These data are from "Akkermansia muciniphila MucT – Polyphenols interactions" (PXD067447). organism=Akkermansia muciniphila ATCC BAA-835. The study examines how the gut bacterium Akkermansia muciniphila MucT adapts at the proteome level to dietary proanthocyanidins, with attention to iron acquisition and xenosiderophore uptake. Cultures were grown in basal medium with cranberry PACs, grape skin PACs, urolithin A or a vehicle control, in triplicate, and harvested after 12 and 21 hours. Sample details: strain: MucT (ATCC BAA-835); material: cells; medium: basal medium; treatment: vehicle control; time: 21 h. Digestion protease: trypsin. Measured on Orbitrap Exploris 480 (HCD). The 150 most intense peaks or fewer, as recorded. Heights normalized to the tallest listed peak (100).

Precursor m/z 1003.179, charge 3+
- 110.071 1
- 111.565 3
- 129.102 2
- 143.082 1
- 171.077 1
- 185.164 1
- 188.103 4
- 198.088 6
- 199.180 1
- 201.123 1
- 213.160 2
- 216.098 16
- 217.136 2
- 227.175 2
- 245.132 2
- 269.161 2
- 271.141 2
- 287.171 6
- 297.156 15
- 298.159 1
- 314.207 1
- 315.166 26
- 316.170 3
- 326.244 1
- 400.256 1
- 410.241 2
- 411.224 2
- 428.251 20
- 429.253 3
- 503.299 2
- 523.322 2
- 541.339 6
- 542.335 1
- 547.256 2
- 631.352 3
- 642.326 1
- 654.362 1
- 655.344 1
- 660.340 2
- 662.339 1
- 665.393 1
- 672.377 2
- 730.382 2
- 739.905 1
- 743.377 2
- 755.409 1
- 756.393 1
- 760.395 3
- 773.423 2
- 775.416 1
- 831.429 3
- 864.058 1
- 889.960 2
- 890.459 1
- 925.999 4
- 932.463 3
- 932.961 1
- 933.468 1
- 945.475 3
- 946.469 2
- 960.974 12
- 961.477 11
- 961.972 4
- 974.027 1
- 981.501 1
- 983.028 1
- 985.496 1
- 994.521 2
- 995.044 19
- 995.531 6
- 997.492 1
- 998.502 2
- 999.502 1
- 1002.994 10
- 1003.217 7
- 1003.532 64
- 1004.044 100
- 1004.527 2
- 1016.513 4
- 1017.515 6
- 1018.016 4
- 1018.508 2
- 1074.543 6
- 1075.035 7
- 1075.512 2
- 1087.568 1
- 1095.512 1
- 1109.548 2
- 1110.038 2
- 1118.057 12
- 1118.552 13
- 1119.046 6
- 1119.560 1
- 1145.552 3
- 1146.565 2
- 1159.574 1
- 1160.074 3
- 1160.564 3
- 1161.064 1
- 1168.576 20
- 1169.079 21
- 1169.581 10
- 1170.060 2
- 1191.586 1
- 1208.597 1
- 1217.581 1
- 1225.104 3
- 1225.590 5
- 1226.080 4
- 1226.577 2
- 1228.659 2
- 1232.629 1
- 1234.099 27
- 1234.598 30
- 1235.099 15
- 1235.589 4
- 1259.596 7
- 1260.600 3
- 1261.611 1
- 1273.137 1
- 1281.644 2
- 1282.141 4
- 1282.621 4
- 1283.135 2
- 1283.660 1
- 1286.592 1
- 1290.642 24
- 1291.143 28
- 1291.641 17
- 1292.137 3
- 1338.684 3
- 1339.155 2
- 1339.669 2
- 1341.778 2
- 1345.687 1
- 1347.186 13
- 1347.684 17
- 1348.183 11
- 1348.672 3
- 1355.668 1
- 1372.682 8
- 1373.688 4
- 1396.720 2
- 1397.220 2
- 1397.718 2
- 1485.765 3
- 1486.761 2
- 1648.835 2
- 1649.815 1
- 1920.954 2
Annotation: y4 = 503.299, y5 = 631.352, y6 = 760.395, y7 = 831.429, y8 = 945.475, y9 = 1016.513, y10 = 1145.552, y11 = 1259.596, y12 = 1372.682, y13 = 1485.765, y14 = 1648.835, y16++ = 932.463, y17 = 1920.954, y17++ = 960.974, y18++ = 1017.515, y19++ = 1074.543, y20++ = 1118.057, y21++ = 1168.576, y22++ = 1234.099, y23++ = 1290.642, y24++ = 1347.186, y25++ = 1396.720, b2 = 216.098, b3 = 315.166, b4 = 428.251, b5 = 541.339, b6 = 672.377, b7 = 773.423, y1-H2O = 129.102, y2-NH3 = 201.123, y9-H2O = 998.502, y12-NH3 = 1355.668, y20-NH3++ = 1109.548, y21-H2O++ = 1159.574, y21-NH3++ = 1160.074, y22-H2O++ = 1225.104, y22-NH3++ = 1225.590, y23-H2O++ = 1281.644, b2-H2O = 198.088, b3-H2O = 297.156, b4-H2O = 410.241, b4-NH3 = 411.224, b5-H2O = 523.322, b6-H2O = 654.362, b6-NH3 = 655.344, b7-H2O = 755.409, b7-NH3 = 756.393, a2 = 188.103, a3 = 287.171, a4 = 400.256, prec-NH3+++ = 997.492, internal VI-CO = 185.164, internal II-CO = 199.180, internal VI = 213.160, internal IM-CO = 217.136, internal II = 227.175, internal IM = 245.132, internal TVI = 314.207, internal VII = 326.244, b3-H2O 13C = 298.159, b3 13C = 316.170, b4 13C = 429.253, y16++ 13C = 932.961, y16++ 13C2 = 933.468, y17++ 13C = 961.477, y17++ 13C2 = 961.972, y9-H2O 13C = 999.502, y18++ 13C = 1018.016, y20++ 13C = 1118.552, y20++ 13C2 = 1119.046, y10 13C = 1146.565, y21++ 13C = 1169.079, y21++ 13C2 = 1169.581, y22++ 13C = 1234.598, y22++ 13C2 = 1235.099, y11 13C = 1260.600, y11 13C2 = 1261.611, y23-H2O++ 13C = 1282.141, y23++ 13C = 1291.143, y23++ 13C2 = 1291.641, y23++ 13C3 = 1292.137, y24++ 13C = 1347.684, y24++ 13C2 = 1348.183, y12 13C = 1373.688, y25++ 13C = 1397.220, y25++ 13C2 = 1397.718, y13 13C = 1486.761
Proposed peptide: NTVIIMTSNIGSQYILNEANAEQREAK - 99%
Calculated monoisotopic mass: 3006.5080 Da; Protein's organism: Akkermansia muciniphila; Measured neutral mass: 3006.515 Da; Order not fixed by the main ion series: N1-T2, S12-Q13, R24-K27
Looks chimeric with: LAQFEASRLTDLPICMAK [z=2] - b6 = 660.340, y6 = 662.339, y7 = 775.416, b11 = 1232.629